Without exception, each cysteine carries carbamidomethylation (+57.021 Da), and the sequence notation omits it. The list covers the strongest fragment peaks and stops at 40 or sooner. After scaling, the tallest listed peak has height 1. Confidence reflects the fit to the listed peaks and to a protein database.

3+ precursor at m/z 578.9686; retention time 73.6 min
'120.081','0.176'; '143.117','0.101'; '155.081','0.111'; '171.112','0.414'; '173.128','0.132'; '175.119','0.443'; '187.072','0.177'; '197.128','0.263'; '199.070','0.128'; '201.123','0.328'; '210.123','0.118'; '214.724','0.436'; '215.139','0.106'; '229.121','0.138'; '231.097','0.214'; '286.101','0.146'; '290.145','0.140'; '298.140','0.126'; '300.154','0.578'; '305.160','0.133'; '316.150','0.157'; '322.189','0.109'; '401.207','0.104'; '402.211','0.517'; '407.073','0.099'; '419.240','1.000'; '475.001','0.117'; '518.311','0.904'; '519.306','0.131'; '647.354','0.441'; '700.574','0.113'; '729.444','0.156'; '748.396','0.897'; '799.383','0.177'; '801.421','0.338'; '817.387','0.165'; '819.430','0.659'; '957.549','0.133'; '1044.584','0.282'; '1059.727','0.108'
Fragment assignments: 175.119 is y1 +R; 322.189 is y2 +F; 419.240 is y3 +P; 210.123 is y3^2; 518.311 is y4 +V; 647.354 is y5 +E; 748.396 is y6 +T; 819.430 is y7 +A; 171.112 is b2 +LG; 300.154 is b3 +E; 817.387 is b8; 305.160 is y2-NH3; 402.211 is y3-NH3; 801.421 is y7-H2O; 799.383 is b8-H2O; 143.117 is a2; 187.072 is internal-GE; 197.128 is internal-VP; 215.139 is internal-LT; 231.097 is internal-TE; 298.140 is internal-SEV-H2O; 316.150 is internal-SEV; 120.081 is imm(F)
First choice: LGELTSSEVATEVPFR
Confidence: 99%
Mods: none
Elemental formula: C76H123N19O27
Monoisotopic mass: 1733.8836 Da
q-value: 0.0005
Observed mass: 1733.884 Da
Peptide ends: one end was not made by the enzyme
Order not shown by the fragments: L1-G2, L4-E8

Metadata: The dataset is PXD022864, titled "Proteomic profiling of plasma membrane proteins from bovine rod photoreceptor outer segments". The study's record names Bos taurus and Mus musculus. Proteomic profiling of photoreceptor outer segment plasma membrane proteins using label-free quantitation. These runs are mouse retina serial sections (protein distribution across retinal layers) and mouse rod outer segment absolute quantification runs. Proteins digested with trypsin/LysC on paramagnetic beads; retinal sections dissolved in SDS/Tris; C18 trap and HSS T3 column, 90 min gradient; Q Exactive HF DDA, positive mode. Sample conditions: material: retina serial section; section number: 1. Cleavage enzyme: trypsin. Data were collected with HCD fragmentation on Q Exactive HF.